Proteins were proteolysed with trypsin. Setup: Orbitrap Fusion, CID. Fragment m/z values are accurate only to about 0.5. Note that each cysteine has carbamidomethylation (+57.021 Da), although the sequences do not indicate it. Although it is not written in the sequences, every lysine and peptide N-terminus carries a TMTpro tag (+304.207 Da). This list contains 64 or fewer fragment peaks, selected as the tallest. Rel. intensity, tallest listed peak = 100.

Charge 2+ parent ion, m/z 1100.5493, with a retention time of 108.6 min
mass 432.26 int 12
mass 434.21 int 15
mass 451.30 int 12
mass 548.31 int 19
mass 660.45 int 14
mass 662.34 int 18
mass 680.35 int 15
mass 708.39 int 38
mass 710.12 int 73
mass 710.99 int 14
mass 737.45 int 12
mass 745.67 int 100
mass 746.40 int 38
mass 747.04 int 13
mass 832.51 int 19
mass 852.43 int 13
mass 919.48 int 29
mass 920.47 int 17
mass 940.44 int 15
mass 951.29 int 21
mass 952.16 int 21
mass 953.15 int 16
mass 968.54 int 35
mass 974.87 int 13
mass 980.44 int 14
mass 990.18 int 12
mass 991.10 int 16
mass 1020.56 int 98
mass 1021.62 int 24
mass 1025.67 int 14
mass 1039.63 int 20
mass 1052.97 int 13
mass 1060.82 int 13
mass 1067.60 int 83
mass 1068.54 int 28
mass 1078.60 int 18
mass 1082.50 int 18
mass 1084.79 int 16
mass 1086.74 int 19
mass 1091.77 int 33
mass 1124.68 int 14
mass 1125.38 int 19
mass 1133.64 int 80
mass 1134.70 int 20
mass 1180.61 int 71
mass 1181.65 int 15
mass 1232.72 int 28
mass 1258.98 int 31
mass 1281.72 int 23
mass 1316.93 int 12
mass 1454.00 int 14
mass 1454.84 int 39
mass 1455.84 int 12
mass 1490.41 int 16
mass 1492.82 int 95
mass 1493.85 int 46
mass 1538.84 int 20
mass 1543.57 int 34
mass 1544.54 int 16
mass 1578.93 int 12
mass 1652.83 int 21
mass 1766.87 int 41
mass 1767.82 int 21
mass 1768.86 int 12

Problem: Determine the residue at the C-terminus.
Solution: Arginine (R)

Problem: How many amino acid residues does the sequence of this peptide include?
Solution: Number of residues: 16.

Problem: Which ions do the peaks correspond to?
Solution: 432.26 = y(3); 662.34 = y(5); 832.51 = y(7); 919.48 = y(8); 1020.56 = y(9); 1133.64 = y(10); 1232.72 = y(11); 1492.82 = y(13); 747.04 = y(13)(2+); 1652.83 = y(14); 1766.87 = y(15); 434.21 = b(1); 548.31 = b(2); 708.39 = b(3); 968.54 = b(5); 1067.60 = b(6); 1180.61 = b(7); 1281.72 = b(8); 1538.84 = b(11); 451.30 = y(8)-H2O(2+); 680.35 = a(3); 940.44 = a(5); 1039.63 = a(6); 1091.77 = precursor-H2O(2+); 920.47 = y(8) isotope; 1021.62 = y(9) isotope; 1068.54 = b(6) isotope; 1134.70 = y(10) isotope; 1181.65 = b(7) isotope; 1493.85 = y(13) isotope; 1767.82 = y(15) isotope

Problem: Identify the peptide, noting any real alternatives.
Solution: ENCPYVITSGITEQER, 99%

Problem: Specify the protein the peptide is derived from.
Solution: Centriolar coiled-coil protein of 110 kDa (CCP110, O43303), residues 598 to 613.

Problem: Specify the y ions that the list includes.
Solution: y3, y5, y7, y8, y9, y10, y11, y13, y14 and y15.

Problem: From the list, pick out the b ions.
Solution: b1, b2, b3, b5, b6, b7, b8 and b11.

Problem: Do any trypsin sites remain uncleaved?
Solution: Zero.